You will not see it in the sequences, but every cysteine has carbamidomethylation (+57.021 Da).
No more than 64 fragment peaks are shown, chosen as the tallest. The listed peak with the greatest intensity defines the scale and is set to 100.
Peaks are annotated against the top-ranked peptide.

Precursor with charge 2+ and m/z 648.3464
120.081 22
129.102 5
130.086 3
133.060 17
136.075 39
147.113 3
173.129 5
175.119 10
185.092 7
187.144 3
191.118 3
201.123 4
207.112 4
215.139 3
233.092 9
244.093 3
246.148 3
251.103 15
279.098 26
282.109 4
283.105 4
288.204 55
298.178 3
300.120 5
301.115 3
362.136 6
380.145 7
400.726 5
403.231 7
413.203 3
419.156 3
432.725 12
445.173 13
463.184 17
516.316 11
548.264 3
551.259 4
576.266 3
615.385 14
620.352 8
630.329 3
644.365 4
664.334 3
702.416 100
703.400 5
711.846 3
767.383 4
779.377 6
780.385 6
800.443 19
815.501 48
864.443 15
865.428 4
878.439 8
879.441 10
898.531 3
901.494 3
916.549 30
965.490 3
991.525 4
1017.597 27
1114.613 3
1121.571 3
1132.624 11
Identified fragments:
y1 +R	175.119
y2 +L	288.204
y3 +D	403.231
y4 +L	516.316
y5 +V	615.385
y6 +S	702.416
y7 +I	815.501
y8 +T	916.549
y9 +T	1017.597
y10 +N(deam)	1132.624
b2 +YN(deam)	279.098
b3 +T	380.145
b7	780.385
b10 +LDL	1121.571
y8-18	898.531
y10-18	1114.613
b3-18	362.136
b4-18	463.184
b5-18	576.266
a2	251.103
internal IS-28	173.129
internal TI-28	187.144
internal IS	201.123
internal TI	215.139
imm Y	136.075
Candidate sequences:
1. YN(deam)TTISVLDLR	0.99
Calculated mass: 1294.6769 Da | Error: +1.1 ppm | Cleavages seen: 10 of 10 | Protein: Protein NLRC3 (KIW84_023345, A0A9D4YDX6) | Measured neutral mass: 1294.678 Da | Order taken from the database: none

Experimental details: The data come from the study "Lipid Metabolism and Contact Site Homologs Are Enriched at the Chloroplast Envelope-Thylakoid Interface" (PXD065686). This one is from Lathyrus oleraceus. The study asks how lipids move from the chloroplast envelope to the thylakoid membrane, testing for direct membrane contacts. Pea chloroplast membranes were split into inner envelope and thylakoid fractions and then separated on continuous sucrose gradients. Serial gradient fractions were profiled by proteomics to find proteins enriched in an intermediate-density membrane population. The sample: material: chloroplast membrane fraction; extract: sucrose gradient membrane fraction, in-gel tryptic digest. Cleavage enzyme: trypsin. Instrument: Orbitrap Eclipse.